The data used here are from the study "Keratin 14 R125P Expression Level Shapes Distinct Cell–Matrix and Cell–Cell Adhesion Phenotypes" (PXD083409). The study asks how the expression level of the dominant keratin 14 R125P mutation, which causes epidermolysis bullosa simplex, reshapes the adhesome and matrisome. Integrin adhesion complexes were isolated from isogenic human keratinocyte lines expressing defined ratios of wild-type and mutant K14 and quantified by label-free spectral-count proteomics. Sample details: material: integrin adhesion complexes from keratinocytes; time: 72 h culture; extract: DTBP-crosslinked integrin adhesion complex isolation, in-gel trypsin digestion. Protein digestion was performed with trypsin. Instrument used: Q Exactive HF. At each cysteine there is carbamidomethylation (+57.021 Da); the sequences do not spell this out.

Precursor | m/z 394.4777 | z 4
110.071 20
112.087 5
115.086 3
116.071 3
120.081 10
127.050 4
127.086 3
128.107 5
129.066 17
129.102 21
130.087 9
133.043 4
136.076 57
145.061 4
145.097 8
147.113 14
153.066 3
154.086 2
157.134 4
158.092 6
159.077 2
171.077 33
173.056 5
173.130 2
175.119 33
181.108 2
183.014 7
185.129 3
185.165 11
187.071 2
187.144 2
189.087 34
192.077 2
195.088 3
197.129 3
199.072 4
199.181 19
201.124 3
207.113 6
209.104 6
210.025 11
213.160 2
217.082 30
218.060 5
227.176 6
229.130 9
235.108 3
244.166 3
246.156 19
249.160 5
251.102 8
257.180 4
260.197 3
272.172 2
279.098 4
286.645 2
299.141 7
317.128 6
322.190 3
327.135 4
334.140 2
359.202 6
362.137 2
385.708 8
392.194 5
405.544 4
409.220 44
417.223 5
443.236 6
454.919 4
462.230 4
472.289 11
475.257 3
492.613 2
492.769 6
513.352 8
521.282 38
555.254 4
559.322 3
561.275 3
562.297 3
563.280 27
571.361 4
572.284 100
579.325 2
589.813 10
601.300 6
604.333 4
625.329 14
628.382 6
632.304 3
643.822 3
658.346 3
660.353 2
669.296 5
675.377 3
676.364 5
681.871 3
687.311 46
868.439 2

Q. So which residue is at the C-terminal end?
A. R, arginine.

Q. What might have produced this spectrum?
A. VLLAHGVGARPGGQSR
P(correct): 0.99

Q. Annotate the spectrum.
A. y1 +R = 175.119; y6 = 601.300; y9++ +GAR = 443.236; y10++ +V = 492.769; y11++ +G = 521.282; y12++ +H = 589.813; y13++ +A = 625.329; y13+++ = 417.223; y14++ +L = 681.871; y14+++ = 454.919; y15+++ +L = 492.613; b2 +VL = 213.160; y1-NH3 = 158.092; y9-NH3 = 868.439; a2 = 185.165; imm H = 110.071; imm R-NH3 = 112.087